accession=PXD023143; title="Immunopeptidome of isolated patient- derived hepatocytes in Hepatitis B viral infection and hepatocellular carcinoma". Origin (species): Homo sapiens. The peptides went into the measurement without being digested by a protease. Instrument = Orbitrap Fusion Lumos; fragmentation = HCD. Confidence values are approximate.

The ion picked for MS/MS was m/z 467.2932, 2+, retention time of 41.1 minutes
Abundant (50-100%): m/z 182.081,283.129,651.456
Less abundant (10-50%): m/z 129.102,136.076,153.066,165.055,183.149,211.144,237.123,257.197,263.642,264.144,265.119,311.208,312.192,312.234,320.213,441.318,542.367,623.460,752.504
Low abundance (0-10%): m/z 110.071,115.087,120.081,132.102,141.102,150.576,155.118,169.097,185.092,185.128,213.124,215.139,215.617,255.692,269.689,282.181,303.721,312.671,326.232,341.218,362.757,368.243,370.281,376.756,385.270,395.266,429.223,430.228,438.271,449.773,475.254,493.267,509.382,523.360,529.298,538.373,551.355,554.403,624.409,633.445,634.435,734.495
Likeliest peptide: KKLAPITY - confident
PTMs: none | Elemental formula: C45H76N10O11 | Calculated monoisotopic mass: 932.5695 Da | Explained intensity: 63% | Neutral mass: 932.572 Da
Fragment ions:
  182.081 y1
  283.129 y2
  493.267 y4
  257.197 b2
  370.281 b3
  441.318 b4
  538.373 b5
  269.689 b5^2+
  651.456 b6
  326.232 b6^2+
  752.504 b7
  376.756 b7^2+
  265.119 y2-H2O
  475.254 y4-H2O
  633.445 b6-H2O
  634.435 b6-NH3
  734.495 b7-H2O
  368.243 b7-NH3^2+
  623.460 a6
  141.102 int(AP-CO)
  169.097 int(AP)
  183.149 int(PI-CO)
  185.128 int(LA)
  211.144 int(PI)
  215.139 int(IT)
  282.181 int(LAP)
  312.192 int(PIT)
  395.266 int(LAPI)
  136.076 imm Y